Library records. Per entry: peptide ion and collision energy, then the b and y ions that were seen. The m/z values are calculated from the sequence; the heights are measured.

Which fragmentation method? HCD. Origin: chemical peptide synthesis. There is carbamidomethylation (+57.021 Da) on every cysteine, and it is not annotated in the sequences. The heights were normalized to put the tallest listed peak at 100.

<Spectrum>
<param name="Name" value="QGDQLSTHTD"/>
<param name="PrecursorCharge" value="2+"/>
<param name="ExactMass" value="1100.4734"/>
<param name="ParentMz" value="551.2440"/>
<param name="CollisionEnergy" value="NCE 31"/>
<MZ>186.087 235.092 301.114 372.151 434.201 473.199 560.231 673.315 801.374 916.401 973.422</MZ>
<intensity>9.00 17.00 54.98 39.99 9.00 24.00 100.00 39.99 12.00 13.00 20.00</intensity>
<annotation>"b2" "y2" "b3" "y3" "b8²⁺" "y4" "y5" "y6" "y7" "y8" "y9"</annotation>
</Spectrum>

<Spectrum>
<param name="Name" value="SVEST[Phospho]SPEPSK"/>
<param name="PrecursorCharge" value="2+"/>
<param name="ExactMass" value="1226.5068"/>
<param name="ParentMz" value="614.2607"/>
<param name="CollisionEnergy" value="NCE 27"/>
<MZ>147.113 187.108 234.145 316.150 331.198 403.182 460.240 521.210 557.293 570.745 644.325 671.228 825.339 897.324 912.371 1041.414</MZ>
<intensity>6.00 100.00 7.00 33.01 66.02 7.00 4.00 27.00 50.00 9.00 28.00 4.00 8.00 8.00 47.00 85.01</intensity>
<annotation>"y1" "b2" "y2" "b3" "y3" "b4" "y4" "y9²⁺" "y5" "y10²⁺" "y6" "b6" "y7" "b8" "y8" "y9"</annotation>
</Spectrum>

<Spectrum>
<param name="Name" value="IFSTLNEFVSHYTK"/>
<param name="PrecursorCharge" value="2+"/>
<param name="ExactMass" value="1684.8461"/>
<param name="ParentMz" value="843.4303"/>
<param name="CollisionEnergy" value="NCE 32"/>
<MZ>147.113 248.160 261.160 348.192 411.224 449.239 505.751 548.283 562.324 562.772 619.314 635.315 669.838 676.366 713.354 734.383 770.378 786.888 805.409 881.452 952.477 1010.494 1124.537 1237.621 1338.669 1425.701 1572.769</MZ>
<intensity>14.00 26.00 77.98 18.01 36.01 9.00 2.00 41.99 3.00 8.00 10.00 83.01 11.00 3.00 17.00 37.99 2.00 15.00 5.00 58.01 2.00 35.01 100.00 42.99 28.00 73.00 8.00</intensity>
<annotation>"y1" "y2" "b2" "b3" "y3" "b4" "y8²⁺" "y4" "b5" "y9²⁺" "y10²⁺" "y5" "y11²⁺" "b6" "y12²⁺" "y6" "b13²⁺" "y13²⁺" "b7" "y7" "b8" "y8" "y9" "y10" "y11" "y12" "y13"</annotation>
</Spectrum>

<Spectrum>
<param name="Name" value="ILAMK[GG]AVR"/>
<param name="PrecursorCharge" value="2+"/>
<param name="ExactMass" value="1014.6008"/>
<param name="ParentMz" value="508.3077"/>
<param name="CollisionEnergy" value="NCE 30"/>
<MZ>175.119 227.175 274.187 294.185 298.213 345.224 359.705 395.224 451.766 587.362 718.403 789.440 902.524</MZ>
<intensity>9.00 25.00 3.00 1.00 7.00 8.00 6.00 11.00 12.00 15.00 23.00 100.00 20.00</intensity>
<annotation>"y1" "b2" "y2" "y4²⁺" "b3" "y3" "y5²⁺" "y6²⁺" "y7²⁺" "y4" "y5" "y6" "y7"</annotation>
</Spectrum>

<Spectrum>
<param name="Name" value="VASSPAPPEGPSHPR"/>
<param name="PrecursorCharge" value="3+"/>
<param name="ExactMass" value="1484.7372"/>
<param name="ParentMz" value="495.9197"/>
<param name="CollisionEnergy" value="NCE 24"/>
<MZ>171.113 258.145 272.172 297.161 325.672 345.177 438.720 487.246 496.263 513.267 522.765 571.291 593.315 614.807 650.337 658.323 693.842 779.379 876.432 973.485</MZ>
<intensity>23.00 3.00 3.00 1.00 4.00 2.00 2.00 100.00 3.00 2.00 6.00 42.99 3.00 13.00 5.00 31.01 12.00 2.00 8.00 11.00</intensity>
<annotation>"b2" "b3" "y2" "y5²⁺" "y6²⁺" "b4" "y8²⁺" "y9²⁺" "y4" "b6" "y10²⁺" "y11²⁺" "y5" "y12²⁺" "y6" "y13²⁺" "y14²⁺" "y7" "y8" "y9"</annotation>
</Spectrum>

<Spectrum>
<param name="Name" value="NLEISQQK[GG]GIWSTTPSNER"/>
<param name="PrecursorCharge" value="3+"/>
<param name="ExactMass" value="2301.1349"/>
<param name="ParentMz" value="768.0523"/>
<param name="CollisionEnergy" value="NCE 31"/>
<MZ>175.119 228.134 301.648 357.177 470.261 505.237 557.293 602.289 685.352 703.337 800.410 804.385 873.432 891.417 916.948 973.490 1038.011 1055.548 1077.496 1112.569 1225.654 1247.601 1489.739</MZ>
<intensity>16.00 52.00 14.00 40.99 11.00 6.00 5.00 100.00 5.00 33.01 6.00 35.01 11.00 66.99 10.00 10.00 8.00 5.00 58.01 6.00 7.00 20.00 7.00</intensity>
<annotation>"y1" "b2" "y5²⁺" "b3" "b4" "y4" "b5" "y5" "b6" "y6" "b13²⁺" "y7" "y14²⁺" "y8" "y15²⁺" "y16²⁺" "y17²⁺" "b8" "y9" "b9" "b10" "y11" "y12"</annotation>
</Spectrum>

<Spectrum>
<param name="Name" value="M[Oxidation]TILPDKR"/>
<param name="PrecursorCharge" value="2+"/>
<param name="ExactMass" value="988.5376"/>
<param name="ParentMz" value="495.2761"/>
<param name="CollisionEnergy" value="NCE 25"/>
<MZ>249.090 303.214 362.174 475.258 515.294 628.378 687.338 741.462 842.509</MZ>
<intensity>50.00 100.00 42.85 28.56 78.56 64.31 21.42 42.85 7.14</intensity>
<annotation>"b2" "y2" "b3" "b4" "y4" "y5" "b6" "y6" "y7"</annotation>
</Spectrum>

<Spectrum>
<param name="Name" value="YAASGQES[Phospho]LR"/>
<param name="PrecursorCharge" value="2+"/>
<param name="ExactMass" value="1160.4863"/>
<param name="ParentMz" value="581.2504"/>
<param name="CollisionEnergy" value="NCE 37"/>
<MZ>175.119 235.108 288.203 306.145 393.177 455.201 584.244 769.324 856.356 927.393 998.430</MZ>
<intensity>27.00 100.00 20.00 12.00 2.00 5.00 3.00 10.00 10.00 11.00 6.00</intensity>
<annotation>"y1" "b2" "y2" "b3" "b4" "y3" "y4" "y6" "y7" "y8" "y9"</annotation>
</Spectrum>

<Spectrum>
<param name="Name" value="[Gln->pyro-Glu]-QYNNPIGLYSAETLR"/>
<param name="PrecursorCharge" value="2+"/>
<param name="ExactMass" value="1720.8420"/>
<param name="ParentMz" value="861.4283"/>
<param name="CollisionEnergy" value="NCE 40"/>
<MZ>175.119 275.103 288.203 389.146 389.251 503.188 518.293 589.330 600.241 676.362 839.426 952.510 1009.531 1122.615 1219.668</MZ>
<intensity>30.00 11.00 10.00 16.00 15.00 36.01 7.00 5.00 12.00 28.00 41.99 15.00 100.00 14.00 37.99</intensity>
<annotation>"y1" "b2" "y2" "b3" "y3" "b4" "y4" "y5" "b5" "y6" "y7" "y8" "y9" "y10" "y11"</annotation>
</Spectrum>

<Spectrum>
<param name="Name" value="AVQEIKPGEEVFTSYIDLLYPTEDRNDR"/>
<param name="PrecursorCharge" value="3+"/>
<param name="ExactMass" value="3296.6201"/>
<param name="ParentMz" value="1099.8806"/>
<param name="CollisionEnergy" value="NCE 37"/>
<MZ>171.113 175.119 280.649 290.146 299.171 338.162 404.189 428.214 501.734 541.298 560.290 583.265 590.814 639.807 675.317 696.349 891.936 935.453 985.976 1002.460 1059.510 1109.045 1165.523 1173.566 1180.621 1266.598 1278.607 1315.125 1379.172 1391.691 1500.235</MZ>
<intensity>33.76 64.94 15.59 5.19 96.09 5.19 9.09 100.00 14.28 10.39 15.59 9.09 2.60 5.19 6.49 41.55 2.60 5.19 3.90 12.99 9.09 9.09 6.49 7.79 3.90 5.19 3.90 46.75 5.19 10.39 2.60</intensity>
<annotation>"b2" "y1" "y4²⁺" "y2" "b3" "y5²⁺" "y3" "b4" "y8²⁺" "b5" "y4" "y9²⁺" "b11²⁺" "y10²⁺" "y5" "y11²⁺" "y14²⁺" "y15²⁺" "y16²⁺" "y8" "y17²⁺" "y18²⁺" "y9" "y19²⁺" "b11" "y21²⁺" "y10" "y22²⁺" "y23²⁺" "y11" "y25²⁺"</annotation>
</Spectrum>